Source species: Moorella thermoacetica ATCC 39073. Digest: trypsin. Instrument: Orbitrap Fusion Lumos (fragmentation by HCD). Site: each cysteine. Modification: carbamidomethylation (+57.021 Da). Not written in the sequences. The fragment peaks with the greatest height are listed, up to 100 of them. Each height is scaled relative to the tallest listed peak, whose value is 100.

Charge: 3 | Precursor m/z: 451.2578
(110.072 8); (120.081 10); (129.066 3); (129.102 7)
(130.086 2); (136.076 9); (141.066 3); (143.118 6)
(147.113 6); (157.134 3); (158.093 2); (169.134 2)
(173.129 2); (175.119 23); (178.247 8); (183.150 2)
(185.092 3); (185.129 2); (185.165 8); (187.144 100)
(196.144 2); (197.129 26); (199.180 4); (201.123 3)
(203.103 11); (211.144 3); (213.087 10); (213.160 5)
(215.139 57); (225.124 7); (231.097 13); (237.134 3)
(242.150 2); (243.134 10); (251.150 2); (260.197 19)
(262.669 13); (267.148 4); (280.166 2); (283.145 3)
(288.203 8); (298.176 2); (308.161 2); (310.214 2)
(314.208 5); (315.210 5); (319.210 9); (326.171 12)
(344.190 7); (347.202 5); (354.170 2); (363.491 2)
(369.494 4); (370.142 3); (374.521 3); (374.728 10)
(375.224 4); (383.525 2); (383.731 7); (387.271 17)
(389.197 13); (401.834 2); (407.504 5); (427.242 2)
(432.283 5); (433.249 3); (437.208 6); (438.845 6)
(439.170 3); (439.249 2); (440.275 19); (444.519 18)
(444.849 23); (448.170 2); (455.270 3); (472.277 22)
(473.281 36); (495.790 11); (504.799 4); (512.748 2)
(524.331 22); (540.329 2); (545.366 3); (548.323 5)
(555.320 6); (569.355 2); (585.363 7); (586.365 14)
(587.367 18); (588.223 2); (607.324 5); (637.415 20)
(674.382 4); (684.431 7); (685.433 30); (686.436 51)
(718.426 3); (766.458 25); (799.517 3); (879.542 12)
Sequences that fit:
* ELTEIELHVLR, probability 0.99
Modified residues: none; Chemical formula: C60H102N16O19; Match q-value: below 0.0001; Neutral mass: 1350.752 Da
Matched peaks:
- a(2), 215.139
- y(6), 766.458
- y(1), 175.119
- y(4), 524.331
- y(5), 637.415
- y(7)++, 440.275
- y(3), 387.271
- y(4)++, 262.669
- y(7), 879.542
- b(3)-H2O, 326.171
- y(8)-H2O++, 495.790
- b(2), 243.134
- y(6)-H2O++, 374.728
- y(5)++, 319.210
- y(2), 288.203
- imm H, 110.072
- b(2)-H2O, 225.124
- y(6)++, 383.731
- y(9)++, 555.320
- y(8)++, 504.799
- y(1)-NH3, 158.093